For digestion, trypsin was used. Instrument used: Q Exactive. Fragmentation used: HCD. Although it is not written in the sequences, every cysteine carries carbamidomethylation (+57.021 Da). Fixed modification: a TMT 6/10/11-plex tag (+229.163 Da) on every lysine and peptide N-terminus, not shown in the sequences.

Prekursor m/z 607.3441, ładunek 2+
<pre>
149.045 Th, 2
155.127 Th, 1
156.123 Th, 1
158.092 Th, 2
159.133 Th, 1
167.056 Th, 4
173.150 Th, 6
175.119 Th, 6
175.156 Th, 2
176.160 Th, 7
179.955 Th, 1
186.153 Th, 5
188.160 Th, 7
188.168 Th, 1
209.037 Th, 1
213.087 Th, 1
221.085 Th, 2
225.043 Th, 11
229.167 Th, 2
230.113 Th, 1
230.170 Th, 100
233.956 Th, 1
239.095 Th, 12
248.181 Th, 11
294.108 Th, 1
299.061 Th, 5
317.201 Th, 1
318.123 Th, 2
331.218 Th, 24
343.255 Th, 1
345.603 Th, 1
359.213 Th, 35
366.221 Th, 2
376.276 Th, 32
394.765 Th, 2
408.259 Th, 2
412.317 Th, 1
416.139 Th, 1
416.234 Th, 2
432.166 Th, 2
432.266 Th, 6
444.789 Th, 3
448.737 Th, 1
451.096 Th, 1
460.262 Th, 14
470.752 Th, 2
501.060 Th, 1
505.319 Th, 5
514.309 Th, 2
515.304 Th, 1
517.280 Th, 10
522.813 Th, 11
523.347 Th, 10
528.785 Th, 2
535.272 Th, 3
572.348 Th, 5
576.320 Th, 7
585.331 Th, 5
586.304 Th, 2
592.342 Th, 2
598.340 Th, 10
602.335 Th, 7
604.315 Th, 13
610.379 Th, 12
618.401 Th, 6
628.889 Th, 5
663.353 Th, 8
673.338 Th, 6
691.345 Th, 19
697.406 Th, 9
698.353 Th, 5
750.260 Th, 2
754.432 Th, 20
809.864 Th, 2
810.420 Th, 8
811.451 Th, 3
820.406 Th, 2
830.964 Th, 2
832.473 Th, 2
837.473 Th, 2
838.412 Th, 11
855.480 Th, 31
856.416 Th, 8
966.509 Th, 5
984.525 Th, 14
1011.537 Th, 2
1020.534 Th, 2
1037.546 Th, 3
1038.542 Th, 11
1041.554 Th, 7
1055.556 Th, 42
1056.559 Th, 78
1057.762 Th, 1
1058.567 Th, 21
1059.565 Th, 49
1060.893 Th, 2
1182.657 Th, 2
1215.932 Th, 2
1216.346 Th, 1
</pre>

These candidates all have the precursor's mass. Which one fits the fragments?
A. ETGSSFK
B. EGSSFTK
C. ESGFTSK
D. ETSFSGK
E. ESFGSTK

A, sequence ETGSSFK. Looking at matched b and y ions, we get 12 for A, 5 for B, 4 for C, 6 for D and 4 for E.

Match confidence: confident, 99%
What each peak is:
- 376.276: y1 +K
- 523.347: y2 +F
- 610.379: y3 +S
- 697.406: y4 +S
- 754.432: y5 +G
- 855.480: y6 +T
- 359.213: b1 +E
- 460.262: b2 +T
- 517.280: b3 +G
- 604.315: b4 +S
- 691.345: b5 +S
- 838.412: b6 +F
- 837.473: y6-H2O
- 586.304: b4-H2O
- 673.338: b5-H2O
- 820.406: b6-H2O
- 331.218: a1
- 432.266: a2
- 576.320: a4
- 663.353: a5
- 810.420: a6
- 598.340: precursor-H2O^2+
- 230.170: cleaved tag